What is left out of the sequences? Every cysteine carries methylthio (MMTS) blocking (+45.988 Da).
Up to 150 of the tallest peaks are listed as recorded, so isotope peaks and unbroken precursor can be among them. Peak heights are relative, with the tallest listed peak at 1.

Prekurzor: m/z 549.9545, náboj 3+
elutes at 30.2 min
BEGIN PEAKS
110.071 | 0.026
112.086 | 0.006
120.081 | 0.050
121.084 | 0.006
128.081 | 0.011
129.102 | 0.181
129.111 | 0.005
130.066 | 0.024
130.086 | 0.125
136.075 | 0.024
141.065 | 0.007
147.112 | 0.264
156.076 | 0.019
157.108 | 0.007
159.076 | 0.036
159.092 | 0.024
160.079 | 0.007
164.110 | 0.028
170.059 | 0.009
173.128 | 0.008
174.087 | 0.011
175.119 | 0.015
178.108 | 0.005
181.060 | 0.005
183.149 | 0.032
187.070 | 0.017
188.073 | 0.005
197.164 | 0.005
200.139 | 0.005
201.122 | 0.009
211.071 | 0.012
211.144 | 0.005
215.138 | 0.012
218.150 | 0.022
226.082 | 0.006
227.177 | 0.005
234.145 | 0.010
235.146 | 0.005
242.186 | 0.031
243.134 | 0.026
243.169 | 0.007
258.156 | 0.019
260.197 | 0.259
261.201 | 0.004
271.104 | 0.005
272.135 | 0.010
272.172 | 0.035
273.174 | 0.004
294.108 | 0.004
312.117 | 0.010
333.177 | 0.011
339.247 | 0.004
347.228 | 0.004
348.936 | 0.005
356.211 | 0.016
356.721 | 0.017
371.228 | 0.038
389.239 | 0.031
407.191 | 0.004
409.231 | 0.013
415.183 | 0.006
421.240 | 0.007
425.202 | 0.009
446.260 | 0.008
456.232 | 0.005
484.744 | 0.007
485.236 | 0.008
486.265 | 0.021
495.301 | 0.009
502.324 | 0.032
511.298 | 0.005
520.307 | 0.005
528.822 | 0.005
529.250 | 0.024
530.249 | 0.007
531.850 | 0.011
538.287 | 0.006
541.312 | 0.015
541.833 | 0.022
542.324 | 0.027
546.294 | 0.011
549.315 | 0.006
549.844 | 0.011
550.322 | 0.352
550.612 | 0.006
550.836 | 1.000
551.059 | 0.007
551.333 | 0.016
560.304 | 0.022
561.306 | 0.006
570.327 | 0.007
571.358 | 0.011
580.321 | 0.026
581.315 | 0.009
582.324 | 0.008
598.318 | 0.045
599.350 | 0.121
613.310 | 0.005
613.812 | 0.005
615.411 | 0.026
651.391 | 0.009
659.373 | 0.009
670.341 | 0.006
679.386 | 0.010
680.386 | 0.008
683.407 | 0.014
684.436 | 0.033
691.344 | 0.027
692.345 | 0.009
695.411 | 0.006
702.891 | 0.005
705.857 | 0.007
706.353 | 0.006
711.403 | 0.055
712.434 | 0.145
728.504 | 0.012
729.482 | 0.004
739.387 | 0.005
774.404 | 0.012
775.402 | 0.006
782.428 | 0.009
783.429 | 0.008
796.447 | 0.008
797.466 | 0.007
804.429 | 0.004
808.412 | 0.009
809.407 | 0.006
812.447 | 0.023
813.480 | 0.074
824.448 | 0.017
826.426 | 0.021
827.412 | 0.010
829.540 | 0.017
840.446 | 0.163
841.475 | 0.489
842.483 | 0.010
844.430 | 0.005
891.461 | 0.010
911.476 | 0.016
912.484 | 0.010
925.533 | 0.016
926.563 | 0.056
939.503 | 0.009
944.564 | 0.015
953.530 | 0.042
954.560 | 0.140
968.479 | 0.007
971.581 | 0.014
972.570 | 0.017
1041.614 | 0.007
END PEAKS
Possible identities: {"ENFRPISLMNIDAK": "confident, 99%"}
Mods: none; Formula: C72H118N20O22S; Calculated monoisotopic mass: 1646.8450 Da; Explained intensity: 17%; Source protein: LINE-1 retrotransposable element ORF2 protein (O00370); Organism: Homo sapiens; Measured neutral mass: 1646.842 Da; Order not shown by the fragments: E1-N2, F3-I6
Peak assignments: 147.112 is y1, 129.102 is y1-H2O, 130.086 is y1-NH3, 120.081 is immonium F, 691.344 is y6, 529.250 is b4-H2O, 218.150 is y2, 560.304 is y5, 826.426 is b7-H2O, 333.177 is y3, 827.412 is b7-NH3, 891.461 is y8, 692.345 is y6 M+1, 201.122 is y2-NH3, 939.503 is b8-H2O, 446.260 is y4, 530.249 is b4-H2O M+1, 561.306 is y5 M+1, 121.084 is immonium F M+1, 226.082 is b2-H2O, 112.086 is immonium R-NH3, 200.139 is y2-H2O, 739.387 is b6-H2O, 702.891 is y12(2+), 844.430 is b7, 804.429 is y7

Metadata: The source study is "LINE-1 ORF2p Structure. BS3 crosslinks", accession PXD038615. The sample is from Homo sapiens. The protein sample was treated with trypsin for digestion. Which instrument and fragmentation? Orbitrap Exploris 480 and HCD.